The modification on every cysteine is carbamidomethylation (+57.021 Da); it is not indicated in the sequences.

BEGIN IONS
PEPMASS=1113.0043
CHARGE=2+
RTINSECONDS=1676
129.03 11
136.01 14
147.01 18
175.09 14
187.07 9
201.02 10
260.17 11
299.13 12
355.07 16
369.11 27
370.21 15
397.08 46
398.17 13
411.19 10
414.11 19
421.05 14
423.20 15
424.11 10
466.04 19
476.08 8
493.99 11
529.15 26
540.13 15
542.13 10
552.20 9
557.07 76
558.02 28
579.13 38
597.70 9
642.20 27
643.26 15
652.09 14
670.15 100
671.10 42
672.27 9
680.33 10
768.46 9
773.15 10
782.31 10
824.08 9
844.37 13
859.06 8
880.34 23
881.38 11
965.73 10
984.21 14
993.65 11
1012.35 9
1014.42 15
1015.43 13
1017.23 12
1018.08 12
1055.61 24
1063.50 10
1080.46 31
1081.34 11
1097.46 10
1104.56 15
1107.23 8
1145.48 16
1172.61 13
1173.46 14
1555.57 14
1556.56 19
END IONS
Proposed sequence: DSGHCLPIAEMGNYQEYLK (confidence 99%)
Chemical formula: C96H145N25O32S2
Calculated mass: 2223.9929 Da
Error: +0.5 ppm
Bonds covered: 12 of 18
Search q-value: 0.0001
Protein: Integrator complex subunit 6 (IntS6, Q9W485)
Precursor neutral mass: 2223.994 Da
Explained peaks: 670.15 is b6, 557.07 is b5, 397.08 is b4, 671.10 is b6 13C, 1080.46 is b10, 558.02 is b5 13C, 369.11 is a4, 642.20 is a6, 529.15 is a5, 1055.61 is y18²⁺, 880.34 is b8, 147.01 is y1, 1145.48 is y9, 1014.42 is y8, 423.20 is y3, 652.09 is b6-H2O, 1555.57 is y13, 136.01 is Imm-Y, 175.09 is a2, 398.17 is b4 13C, 129.03 is y1-H2O, 1081.34 is b10 13C, 260.17 is y2, 881.38 is b8 13C, 680.33 is y5, 552.20 is y4

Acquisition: Organisms in this study: Drosophila melanogaster and Homo sapiens. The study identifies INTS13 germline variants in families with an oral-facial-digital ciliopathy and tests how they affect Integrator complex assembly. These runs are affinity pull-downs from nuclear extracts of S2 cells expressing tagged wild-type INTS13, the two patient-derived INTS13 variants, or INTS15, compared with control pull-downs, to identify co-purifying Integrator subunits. Conditions of this sample: strain: S2. Digestion was done with trypsin. Run on Orbitrap Fusion. Fragment m/z values are accurate only to about 0.5.